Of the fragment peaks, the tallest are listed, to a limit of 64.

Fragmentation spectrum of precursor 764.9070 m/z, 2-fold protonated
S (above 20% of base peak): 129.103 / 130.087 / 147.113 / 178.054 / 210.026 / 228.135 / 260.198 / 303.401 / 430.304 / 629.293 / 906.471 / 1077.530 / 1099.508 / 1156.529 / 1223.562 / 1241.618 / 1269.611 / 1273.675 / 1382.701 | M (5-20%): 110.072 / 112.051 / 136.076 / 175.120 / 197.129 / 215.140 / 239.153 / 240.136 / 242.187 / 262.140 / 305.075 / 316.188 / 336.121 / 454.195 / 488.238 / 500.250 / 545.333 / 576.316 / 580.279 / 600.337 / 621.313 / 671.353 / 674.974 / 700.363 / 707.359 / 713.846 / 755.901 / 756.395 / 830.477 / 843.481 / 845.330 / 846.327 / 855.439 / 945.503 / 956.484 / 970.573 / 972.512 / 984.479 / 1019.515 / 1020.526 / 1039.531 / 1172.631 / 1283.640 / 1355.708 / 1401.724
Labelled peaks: 129.10 = y1-H2O, 130.09 = y1-NH3, 147.11 = y1, 228.14 = b2, 242.19 = y2-H2O, 260.20 = y2, 430.30 = y4, 454.20 = b4-NH3, 545.33 = y5, 755.90 = precursor-H2O^2+, 756.40 = precursor-NH3^2+, 830.48 = y7, 855.44 = b7, 945.50 = y8, 956.48 = a8, 984.48 = b8, 1099.51 = b9, 1156.53 = b10, 1172.63 = y10, 1241.62 = a11, 1269.61 = b11, 1382.70 = b12
Likeliest peptide: LNENLDREN[+0.9840]GILK (near certain)
PTMs: deamidation on N9
Calculated mass: 1527.7893 Da
Bonds covered: 10 of 12
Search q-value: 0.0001
Organism: Drosophila melanogaster
Precursor neutral mass: 1527.799 Da
Order taken from the database: L1-N2, N4-L5

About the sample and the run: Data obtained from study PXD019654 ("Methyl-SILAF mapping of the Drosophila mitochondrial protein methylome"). In terms of species, the sample is from Drosophila melanogaster. Digestion was done with trypsin. Peptide fragmentation: HCD.